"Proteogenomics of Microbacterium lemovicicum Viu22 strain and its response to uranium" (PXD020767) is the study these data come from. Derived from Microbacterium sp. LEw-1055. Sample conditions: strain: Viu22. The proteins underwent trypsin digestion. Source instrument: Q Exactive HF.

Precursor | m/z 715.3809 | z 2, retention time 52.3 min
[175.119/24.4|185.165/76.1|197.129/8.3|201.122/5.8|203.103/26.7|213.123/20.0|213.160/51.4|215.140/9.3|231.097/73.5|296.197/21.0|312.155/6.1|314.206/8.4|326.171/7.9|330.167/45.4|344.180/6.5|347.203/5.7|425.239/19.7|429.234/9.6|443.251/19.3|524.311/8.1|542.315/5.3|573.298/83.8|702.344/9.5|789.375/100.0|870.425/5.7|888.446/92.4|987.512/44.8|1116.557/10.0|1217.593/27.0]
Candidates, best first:
  VLTEVVSEPETAR - confident
Precursor error: +0.9 ppm | Explained intensity: 97% | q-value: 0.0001 | Residues the ladder does not order: V1-L2, P9-E10, T11-A12
Marked peaks:
789.375 y7
888.446 y8
573.298 y5
185.165 a2
231.097 int. TE
213.160 b2
330.167 int. TEV
987.512 y9
1217.593 y11
203.103 int. TE-CO
175.119 y1
296.197 b3-H2O
425.239 b4-H2O
443.251 b4
1116.557 y10
429.234 int. TEVV
702.344 y6
215.140 int. LT
314.206 b3
197.129 int. LT-H2O
524.311 b5-H2O
326.171 int. LTE-H2O
344.180 int. LTE
312.155 int. TEV-H2O
870.425 y8-H2O
347.203 y3
542.315 b5